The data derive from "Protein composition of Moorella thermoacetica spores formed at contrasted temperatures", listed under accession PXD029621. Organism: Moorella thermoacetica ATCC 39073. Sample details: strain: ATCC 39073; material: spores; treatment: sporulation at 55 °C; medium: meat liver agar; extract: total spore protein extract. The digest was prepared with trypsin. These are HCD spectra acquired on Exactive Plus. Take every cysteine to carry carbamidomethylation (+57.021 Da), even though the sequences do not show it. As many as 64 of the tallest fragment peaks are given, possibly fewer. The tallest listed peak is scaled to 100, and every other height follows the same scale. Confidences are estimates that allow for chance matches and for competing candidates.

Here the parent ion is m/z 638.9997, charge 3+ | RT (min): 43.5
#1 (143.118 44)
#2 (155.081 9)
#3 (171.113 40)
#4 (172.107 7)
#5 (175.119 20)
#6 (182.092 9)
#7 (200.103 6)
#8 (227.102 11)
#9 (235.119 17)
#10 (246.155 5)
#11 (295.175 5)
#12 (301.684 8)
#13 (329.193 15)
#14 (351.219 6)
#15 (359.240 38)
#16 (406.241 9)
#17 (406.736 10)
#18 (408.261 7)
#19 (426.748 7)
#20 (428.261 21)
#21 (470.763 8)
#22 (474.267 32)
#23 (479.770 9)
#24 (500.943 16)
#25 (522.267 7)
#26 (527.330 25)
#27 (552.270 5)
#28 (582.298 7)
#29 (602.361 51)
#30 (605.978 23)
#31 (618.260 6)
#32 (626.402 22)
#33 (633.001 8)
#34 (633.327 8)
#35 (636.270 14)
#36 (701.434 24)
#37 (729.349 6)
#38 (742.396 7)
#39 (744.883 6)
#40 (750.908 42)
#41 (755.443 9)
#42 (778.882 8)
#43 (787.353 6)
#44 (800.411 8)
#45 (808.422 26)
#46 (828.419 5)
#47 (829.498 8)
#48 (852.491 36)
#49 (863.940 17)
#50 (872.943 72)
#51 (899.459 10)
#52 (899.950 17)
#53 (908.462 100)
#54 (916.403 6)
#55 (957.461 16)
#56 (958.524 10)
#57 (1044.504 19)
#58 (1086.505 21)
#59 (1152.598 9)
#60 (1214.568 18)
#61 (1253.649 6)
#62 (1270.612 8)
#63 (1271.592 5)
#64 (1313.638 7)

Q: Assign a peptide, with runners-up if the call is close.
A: VAEDGRTVEEQVKDLAR
Confidence in the match: very strong

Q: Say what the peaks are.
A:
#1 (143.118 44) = a2
#2 (155.081 9) = n/a
#3 (171.113 40) = b2
#4 (172.107 7) = n/a
#5 (175.119 20) = y1
#6 (182.092 9) = n/a
#7 (200.103 6) = n/a
#8 (227.102 11) = n/a
#9 (235.119 17) = n/a
#10 (246.155 5) = y2
#11 (295.175 5) = n/a
#12 (301.684 8) = y5^2
#13 (329.193 15) = n/a
#14 (351.219 6) = y6^2
#15 (359.240 38) = y3
#16 (406.241 9) = y7-H2O^2
#17 (406.736 10) = y7-NH3^2
#18 (408.261 7) = n/a
#19 (426.748 7) = n/a
#20 (428.261 21) = n/a
#21 (470.763 8) = y8-H2O^2
#22 (474.267 32) = y4
#23 (479.770 9) = y8^2
#24 (500.943 16) = n/a
#25 (522.267 7) = n/a
#26 (527.330 25) = n/a
#27 (552.270 5) = n/a
#28 (582.298 7) = y15^3
#29 (602.361 51) = y5
#30 (605.978 23) = y16^3
#31 (618.260 6) = n/a
#32 (626.402 22) = n/a
#33 (633.001 8) = precursor-H2O^3
#34 (633.327 8) = precursor-NH3^3
#35 (636.270 14) = n/a
#36 (701.434 24) = y6
#37 (729.349 6) = b7
#38 (742.396 7) = y13-NH3^2
#39 (744.883 6) = n/a
#40 (750.908 42) = y13^2
#41 (755.443 9) = n/a
#42 (778.882 8) = b14^2
#43 (787.353 6) = n/a
#44 (800.411 8) = n/a
#45 (808.422 26) = y14^2
#46 (828.419 5) = b8
#47 (829.498 8) = n/a
#48 (852.491 36) = n/a
#49 (863.940 17) = y15-H2O^2
#50 (872.943 72) = y15^2
#51 (899.459 10) = y16-H2O^2
#52 (899.950 17) = y16-NH3^2
#53 (908.462 100) = y16^2
#54 (916.403 6) = n/a
#55 (957.461 16) = b9
#56 (958.524 10) = y8
#57 (1044.504 19) = n/a
#58 (1086.505 21) = b10
#59 (1152.598 9) = n/a
#60 (1214.568 18) = b11
#61 (1253.649 6) = n/a
#62 (1270.612 8) = n/a
#63 (1271.592 5) = n/a
#64 (1313.638 7) = b12